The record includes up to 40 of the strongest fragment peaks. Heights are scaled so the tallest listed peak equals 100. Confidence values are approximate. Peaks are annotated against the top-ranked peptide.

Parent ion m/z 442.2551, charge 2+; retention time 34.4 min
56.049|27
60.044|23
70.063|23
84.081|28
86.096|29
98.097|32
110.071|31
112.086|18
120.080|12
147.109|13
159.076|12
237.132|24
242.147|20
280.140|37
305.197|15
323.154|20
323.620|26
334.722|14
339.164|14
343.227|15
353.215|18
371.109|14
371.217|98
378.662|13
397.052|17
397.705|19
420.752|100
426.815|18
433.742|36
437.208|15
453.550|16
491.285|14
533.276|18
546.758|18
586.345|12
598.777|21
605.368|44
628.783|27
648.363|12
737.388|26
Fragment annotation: 491.285 (y5), 371.217 (y7^2+ +HI), 280.140 (b2 +[Carbamyl]-VH), 737.388 (b7), 586.345 (y6-H2O), 533.276 (b5-H2O), 433.742 (precursor-NH3^2+), 60.044 (immonium S), 84.081 (immonium K-NH3), 86.096 (immonium L/I), 110.071 (immonium H)
Peptide: [Carbamyl]-VHIGTVSK 85%
Chemical formula: C38H66N12O12
Monoisotopic mass: 882.4923 Da
Matched intensity: 36%
Cleavages seen: 4 of 7
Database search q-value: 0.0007
Measured neutral mass: 882.496 Da

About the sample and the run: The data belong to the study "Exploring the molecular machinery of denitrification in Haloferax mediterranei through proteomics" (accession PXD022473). Derived from Haloferax mediterranei ATCC 33500. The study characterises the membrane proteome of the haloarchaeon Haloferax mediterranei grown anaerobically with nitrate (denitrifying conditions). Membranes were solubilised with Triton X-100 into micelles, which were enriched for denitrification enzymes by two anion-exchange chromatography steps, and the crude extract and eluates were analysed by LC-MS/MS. Cleaved with trypsin. Which fragmentation method? CID.